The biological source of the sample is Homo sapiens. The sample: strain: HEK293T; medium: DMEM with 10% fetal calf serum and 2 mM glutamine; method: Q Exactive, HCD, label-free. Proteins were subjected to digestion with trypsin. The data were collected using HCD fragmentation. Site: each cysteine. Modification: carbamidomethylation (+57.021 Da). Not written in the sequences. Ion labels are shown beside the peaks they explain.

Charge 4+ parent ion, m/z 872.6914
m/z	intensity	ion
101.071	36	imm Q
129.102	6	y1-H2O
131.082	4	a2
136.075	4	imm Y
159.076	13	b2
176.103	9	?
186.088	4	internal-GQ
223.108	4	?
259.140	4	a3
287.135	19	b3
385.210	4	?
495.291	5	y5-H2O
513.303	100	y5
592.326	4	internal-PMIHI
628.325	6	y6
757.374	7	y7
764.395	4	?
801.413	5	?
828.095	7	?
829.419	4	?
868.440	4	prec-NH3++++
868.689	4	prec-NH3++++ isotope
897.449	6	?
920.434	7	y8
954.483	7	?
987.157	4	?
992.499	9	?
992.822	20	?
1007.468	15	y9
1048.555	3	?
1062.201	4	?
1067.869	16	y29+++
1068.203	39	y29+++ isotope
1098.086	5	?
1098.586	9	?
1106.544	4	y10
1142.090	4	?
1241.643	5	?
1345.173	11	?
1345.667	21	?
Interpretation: TGQPMIHIYLDKETGKPKGDATVSYEDPPTAK
ID confidence: 90%
Mods: none | Calculated monoisotopic mass: 3486.7341 Da | Precursor mass error: +0.7 ppm | Bond coverage: 8 of 31 | Observed mass: 3486.736 Da